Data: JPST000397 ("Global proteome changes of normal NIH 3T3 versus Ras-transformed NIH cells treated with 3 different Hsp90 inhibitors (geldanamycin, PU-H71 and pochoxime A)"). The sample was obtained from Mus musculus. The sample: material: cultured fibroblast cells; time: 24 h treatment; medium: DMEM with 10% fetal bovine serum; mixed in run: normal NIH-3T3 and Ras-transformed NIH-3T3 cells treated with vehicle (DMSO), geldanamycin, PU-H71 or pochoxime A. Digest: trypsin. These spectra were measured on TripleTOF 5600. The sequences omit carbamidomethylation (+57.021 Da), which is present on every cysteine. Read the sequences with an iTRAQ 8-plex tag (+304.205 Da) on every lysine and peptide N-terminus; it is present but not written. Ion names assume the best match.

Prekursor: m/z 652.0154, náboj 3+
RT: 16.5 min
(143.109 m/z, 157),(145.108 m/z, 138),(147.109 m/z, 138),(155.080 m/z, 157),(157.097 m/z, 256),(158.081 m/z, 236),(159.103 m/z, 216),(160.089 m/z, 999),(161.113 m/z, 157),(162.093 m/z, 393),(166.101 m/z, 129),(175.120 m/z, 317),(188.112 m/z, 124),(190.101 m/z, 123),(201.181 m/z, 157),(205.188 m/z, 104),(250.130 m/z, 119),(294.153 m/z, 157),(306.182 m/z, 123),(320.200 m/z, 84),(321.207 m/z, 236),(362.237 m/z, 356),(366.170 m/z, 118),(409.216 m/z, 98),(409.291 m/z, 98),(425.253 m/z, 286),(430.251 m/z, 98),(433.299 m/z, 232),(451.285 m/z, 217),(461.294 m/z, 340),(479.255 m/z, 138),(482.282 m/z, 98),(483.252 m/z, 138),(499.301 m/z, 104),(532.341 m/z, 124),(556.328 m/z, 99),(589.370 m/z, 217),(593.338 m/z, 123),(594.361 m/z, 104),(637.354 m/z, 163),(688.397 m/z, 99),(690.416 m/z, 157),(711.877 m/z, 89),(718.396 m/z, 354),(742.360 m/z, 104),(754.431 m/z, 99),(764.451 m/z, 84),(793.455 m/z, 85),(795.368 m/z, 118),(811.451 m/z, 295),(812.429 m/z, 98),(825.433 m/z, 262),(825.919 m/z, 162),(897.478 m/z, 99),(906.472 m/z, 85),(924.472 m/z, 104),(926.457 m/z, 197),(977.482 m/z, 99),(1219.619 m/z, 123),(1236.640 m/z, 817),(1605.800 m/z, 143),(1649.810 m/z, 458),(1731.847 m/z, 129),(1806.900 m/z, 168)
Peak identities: 175.120: y1, 499.301: y5, 556.328: y6, 754.431: y8, 811.451: y9, 926.457: y10, 1236.640: y13, 362.237: b1, 461.294: b2, 532.341: b3, 589.370: b4, 718.396: b5, 425.253: y4-NH3, 482.282: y5-NH3, 1219.619: y13-NH3, 1649.810: b16-NH3, 825.433: b16-NH3 2+, 433.299: a2, 690.416: a5
Candidate sequences:
1. GVAGEPGRDGTPGGPGIR: very high
Formula: C75[13C]7H136N27[15N]O27
Theoretical neutral mass: 1953.0335 Da
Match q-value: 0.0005
Protein: Collagen alpha-1(III) chain (Col3a1, P08121)
Taxon: Mus musculus
Order not fixed by the main ion series: P6-R8, T11-P12, G14-I17